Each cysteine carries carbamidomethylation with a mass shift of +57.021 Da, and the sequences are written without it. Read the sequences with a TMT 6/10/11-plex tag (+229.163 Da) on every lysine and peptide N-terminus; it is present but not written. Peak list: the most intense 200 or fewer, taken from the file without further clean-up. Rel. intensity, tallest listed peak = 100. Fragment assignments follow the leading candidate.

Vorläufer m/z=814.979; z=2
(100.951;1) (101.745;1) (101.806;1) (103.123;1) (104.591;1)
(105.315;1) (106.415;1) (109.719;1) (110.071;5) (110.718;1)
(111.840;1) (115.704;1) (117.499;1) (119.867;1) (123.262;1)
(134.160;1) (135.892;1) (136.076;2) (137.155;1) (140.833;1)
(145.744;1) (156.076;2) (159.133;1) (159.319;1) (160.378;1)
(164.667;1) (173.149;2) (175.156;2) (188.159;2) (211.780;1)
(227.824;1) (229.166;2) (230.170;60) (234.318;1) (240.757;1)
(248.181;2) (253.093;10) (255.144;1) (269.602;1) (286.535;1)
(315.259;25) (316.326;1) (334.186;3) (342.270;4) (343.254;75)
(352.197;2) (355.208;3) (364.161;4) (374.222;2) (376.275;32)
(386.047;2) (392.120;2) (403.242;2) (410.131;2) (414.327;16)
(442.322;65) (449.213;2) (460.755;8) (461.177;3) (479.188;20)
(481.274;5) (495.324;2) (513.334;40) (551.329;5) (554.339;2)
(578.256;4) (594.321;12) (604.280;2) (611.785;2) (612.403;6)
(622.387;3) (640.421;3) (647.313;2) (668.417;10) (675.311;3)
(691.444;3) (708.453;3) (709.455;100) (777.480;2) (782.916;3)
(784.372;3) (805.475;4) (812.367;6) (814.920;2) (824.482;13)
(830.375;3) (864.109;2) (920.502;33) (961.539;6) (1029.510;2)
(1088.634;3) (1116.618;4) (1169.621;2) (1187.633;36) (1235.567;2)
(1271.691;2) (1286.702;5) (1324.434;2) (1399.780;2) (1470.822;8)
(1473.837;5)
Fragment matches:
* 110.071 = imm(H)
* 230.170 = cleaved tag
* 253.093 = internal HD
* 315.259 = a1+
* 334.186 = internal PVH
* 343.254 = b1+
* 364.161 = internal PEH
* 376.275 = y1+
* 403.242 = b5++
* 414.327 = a2+
* 442.322 = b2+
* 449.213 = internal HDPV
* 460.755 = b6++
* 479.188 = internal PEHD
* 481.274 = y6++
* 495.324 = y2-H2O+
* 513.334 = y2+
* 594.321 = y8++
* 612.403 = y3+
* 640.421 = a4+
* 668.417 = b4+
* 675.311 = internal PEHDPV
* 691.444 = y4-H2O+
* 709.455 = y4+
* 777.480 = a5+
* 805.475 = b5+
* 824.482 = y5+
* 920.502 = b6+
* 961.539 = y6+
* 1088.634 = a8+
* 1116.618 = b8+
* 1169.621 = y8-H2O+
* 1187.633 = y8+
* 1286.702 = y9+
Rank 1: LVPEHDPVHK 99%
PTMs: only the fixed ones
Bonds covered: 8 of 9
Neutral mass: 1627.943 Da
Residues the ladder does not order: P3-E4

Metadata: The enzyme used for digestion was trypsin. MS/MS acquired on Orbitrap Fusion Lumos.